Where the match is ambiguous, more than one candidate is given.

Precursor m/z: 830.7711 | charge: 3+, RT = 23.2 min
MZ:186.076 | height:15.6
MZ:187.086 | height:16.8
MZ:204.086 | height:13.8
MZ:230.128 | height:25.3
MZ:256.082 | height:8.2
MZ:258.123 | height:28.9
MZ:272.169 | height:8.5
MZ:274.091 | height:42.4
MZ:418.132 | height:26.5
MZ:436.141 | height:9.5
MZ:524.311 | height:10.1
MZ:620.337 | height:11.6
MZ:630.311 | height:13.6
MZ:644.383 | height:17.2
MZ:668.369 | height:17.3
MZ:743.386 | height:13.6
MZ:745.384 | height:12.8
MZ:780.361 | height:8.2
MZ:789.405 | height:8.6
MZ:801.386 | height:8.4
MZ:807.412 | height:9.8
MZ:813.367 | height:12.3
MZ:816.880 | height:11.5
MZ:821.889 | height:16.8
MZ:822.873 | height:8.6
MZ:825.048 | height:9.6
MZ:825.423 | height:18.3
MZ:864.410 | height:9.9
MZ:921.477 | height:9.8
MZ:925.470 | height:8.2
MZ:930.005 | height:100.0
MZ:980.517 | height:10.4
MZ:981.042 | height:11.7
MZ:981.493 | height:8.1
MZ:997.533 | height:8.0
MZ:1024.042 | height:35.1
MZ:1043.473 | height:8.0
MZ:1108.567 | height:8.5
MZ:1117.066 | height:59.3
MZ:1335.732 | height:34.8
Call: AWGESTPLANKPGKQSGHPKFPR - good
Modifications: none
Chemical formula: C112H172N34O31
Calculated monoisotopic mass: 2489.2928 Da
Precursor error: -0.5 ppm
Backbone bonds with an ion: 9 of 22
Protein match: Coagulation factor V (F5, P12259)
Protein positions: 981-1003
Taxon: Homo sapiens
Neutral mass: 2489.291 Da
Peak annotations: 230.13 [a2], 258.12 [b2], 272.17 [y2], 524.31 [int PLANK], 644.38 [y5], 668.37 [y12^2], 789.41 [y14^2], 825.05 [precursor-NH3^3], 921.48 [y17-NH3^2], 925.47 [y8], 930.01 [y17^2], 980.52 [y18^2], 1024.04 [y19^2], 1108.57 [y21-NH3^2], 1117.07 [y21^2], 1335.73 [y12]

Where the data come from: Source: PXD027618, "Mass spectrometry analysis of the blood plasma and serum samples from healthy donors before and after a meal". The sample originates from Homo sapiens. Healthy donors gave serum before a meal and 3, 5, 7 and 9 h after a meal to follow how microbiota-derived (non-human) peptides in the bloodstream change over time after food intake. Serum peptidomes were searched against a combined human and human-microbiota protein database. Note that the peptides were measured with no protease digestion. Spectra were acquired on Q Exactive HF.